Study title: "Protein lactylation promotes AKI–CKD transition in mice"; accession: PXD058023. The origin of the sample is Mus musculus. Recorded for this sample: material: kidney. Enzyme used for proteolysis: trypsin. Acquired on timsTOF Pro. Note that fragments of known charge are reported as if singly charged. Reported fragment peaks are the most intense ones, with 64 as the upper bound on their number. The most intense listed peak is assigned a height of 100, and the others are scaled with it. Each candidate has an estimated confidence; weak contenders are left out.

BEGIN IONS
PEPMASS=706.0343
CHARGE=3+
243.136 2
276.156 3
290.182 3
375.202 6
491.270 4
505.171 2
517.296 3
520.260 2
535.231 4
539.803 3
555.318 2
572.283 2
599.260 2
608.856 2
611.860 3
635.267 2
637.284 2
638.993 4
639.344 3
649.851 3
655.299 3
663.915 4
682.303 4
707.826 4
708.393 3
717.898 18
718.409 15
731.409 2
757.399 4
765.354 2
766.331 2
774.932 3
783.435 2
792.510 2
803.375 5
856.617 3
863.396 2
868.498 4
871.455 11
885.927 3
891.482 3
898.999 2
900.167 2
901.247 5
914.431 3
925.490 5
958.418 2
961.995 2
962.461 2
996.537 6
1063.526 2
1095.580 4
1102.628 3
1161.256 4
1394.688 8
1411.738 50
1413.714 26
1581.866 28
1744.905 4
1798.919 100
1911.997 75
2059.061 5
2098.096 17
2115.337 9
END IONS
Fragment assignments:
| m/z | ion |
|---|---|
| 276.156 | y2 |
| 290.182 | a3 |
| 375.202 | b4 |
| 517.296 | y5 |
| 535.231 | b5 |
| 555.318 | y10++ |
| 611.860 | y11++ |
| 682.303 | b6 |
| 717.898 | y13++ |
| 868.498 | y7 |
| 871.455 | y15++ |
| 996.537 | y9 |
| 1581.866 | y14 |
| 1798.919 | y16 |
| 1911.997 | y17 |
| 2059.061 | y18 |
Proposed sequence: GFLGC(cam)FPDIIGAHK(hib)GAIEK
Confidence: fairly high
Modified residues: carbamidomethylation on C5 and hydroxyisobutyrylation on K14; Elemental formula: C97H150N24O27S; Matched intensity: 53%; Cleavages seen: 12 of 18; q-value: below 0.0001; Protein match: Sorting nexin-9 (Snx9, Q91VH2); Neutral mass: 2115.081 Da; Order taken from the database: P7-D8, G11-A12, H13-K14, G15-I17, E18-K19